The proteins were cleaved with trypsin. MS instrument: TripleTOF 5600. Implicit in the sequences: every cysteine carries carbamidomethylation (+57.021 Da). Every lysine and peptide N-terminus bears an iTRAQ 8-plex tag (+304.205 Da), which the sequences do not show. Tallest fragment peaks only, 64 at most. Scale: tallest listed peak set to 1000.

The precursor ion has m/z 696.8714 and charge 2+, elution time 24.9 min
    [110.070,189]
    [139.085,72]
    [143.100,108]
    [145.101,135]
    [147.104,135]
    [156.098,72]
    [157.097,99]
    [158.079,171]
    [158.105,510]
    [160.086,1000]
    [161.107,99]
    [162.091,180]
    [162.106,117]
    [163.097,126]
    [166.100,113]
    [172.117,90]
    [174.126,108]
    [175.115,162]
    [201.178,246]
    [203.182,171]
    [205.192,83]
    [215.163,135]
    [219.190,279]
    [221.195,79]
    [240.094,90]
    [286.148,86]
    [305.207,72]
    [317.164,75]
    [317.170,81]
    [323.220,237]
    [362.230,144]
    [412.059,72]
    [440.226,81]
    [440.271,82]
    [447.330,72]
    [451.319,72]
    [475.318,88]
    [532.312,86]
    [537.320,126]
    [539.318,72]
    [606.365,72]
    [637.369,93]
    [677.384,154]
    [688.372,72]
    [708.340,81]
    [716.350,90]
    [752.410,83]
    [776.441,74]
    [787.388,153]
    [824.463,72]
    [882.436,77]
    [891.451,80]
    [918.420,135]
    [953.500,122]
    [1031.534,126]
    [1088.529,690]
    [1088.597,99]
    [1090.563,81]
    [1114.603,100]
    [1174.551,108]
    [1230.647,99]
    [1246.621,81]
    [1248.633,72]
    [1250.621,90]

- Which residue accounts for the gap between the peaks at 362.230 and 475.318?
  The peaks are 113.088 apart, matching leucine or isoleucine (L/I) with residue mass 113.084.

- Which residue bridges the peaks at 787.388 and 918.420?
  The gap comes to 131.032. The residue that fits is methionine (M), residue mass 131.040.

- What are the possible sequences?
  GLMAFEHQR (prob. 99%)

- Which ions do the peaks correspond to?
  110.070 -> H immonium, 175.115 -> y1+, 286.148 -> y2-NH3+, 362.230 -> b1+, 447.330 -> a2+, 475.318 -> b2+, 606.365 -> b3+, 677.384 -> b4+, 688.372 -> prec-NH3++, 716.350 -> y5+, 787.388 -> y6+, 824.463 -> b5+, 918.420 -> y7+, 953.500 -> b6+, 1090.563 -> b7+